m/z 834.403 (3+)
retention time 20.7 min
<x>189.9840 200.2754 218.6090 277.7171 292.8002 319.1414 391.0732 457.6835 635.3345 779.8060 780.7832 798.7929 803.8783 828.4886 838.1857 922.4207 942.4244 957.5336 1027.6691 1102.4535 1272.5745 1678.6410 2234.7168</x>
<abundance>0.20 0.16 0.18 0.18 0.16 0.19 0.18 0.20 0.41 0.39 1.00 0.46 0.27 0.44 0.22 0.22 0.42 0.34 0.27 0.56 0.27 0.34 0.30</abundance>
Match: RGSITLSIEGNTGLC(cam)SSTSC(cam)ATTK (prob. 60%)
Identified fragments:
mz,ion
942.4244,y9
1102.4535,y10
1272.5745,y12
828.4886,b8
957.5336,b9
635.3345,b13-NH3++

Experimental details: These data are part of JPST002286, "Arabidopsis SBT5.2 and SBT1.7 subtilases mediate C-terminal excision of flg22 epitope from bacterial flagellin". The sample: organism: Arabidopsis thaliana; strain: Columbia; material: native 2D gel piece of submerged culture medium; genotype: wild type; medium: B5 liquid medium with 1% sucrose; extract: in-gel Lys-C/trypsin digest. Enzyme used for proteolysis: trypsin. MS instrument: Q Exactive | fragmentation: HCD.